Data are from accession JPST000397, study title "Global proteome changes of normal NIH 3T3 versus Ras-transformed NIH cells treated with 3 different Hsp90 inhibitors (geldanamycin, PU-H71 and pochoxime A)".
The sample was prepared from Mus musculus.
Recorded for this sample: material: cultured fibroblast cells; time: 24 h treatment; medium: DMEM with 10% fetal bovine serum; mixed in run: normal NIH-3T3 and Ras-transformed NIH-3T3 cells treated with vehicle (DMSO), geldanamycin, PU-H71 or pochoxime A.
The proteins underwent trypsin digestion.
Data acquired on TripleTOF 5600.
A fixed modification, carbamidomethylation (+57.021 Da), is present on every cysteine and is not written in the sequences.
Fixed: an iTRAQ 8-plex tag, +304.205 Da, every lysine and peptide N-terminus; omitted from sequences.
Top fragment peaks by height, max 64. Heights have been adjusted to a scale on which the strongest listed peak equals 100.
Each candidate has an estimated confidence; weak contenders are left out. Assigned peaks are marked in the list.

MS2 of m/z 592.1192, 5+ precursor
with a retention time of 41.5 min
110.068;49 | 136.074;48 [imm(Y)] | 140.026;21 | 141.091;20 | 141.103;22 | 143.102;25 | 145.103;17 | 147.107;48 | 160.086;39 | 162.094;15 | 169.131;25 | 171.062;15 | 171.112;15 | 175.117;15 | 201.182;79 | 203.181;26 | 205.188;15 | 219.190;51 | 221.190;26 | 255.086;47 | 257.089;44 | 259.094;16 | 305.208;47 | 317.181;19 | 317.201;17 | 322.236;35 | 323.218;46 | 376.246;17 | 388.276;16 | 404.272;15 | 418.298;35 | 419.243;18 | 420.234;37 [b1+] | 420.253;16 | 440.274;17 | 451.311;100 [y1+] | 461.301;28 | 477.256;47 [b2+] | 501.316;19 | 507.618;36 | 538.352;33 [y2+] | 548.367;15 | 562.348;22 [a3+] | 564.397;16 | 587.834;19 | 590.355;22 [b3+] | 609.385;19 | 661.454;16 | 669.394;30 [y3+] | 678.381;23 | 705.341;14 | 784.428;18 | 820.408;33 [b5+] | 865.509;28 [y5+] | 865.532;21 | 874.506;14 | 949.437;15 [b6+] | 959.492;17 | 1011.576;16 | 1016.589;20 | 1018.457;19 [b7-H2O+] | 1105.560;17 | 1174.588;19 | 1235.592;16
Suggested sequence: DGIDDESYEAIFKPVMSK
Probability: 0.99
Elemental formula: C111[13C]21H210N29[15N]3O41S | Calculated monoisotopic mass: 2955.5668 Da | Precursor error: -2.4 ppm | Explained intensity: 25% | Bond coverage: 9 of 17 | Organism: Mus musculus | Residues whose order the peaks leave open: S7-K13, P14-V15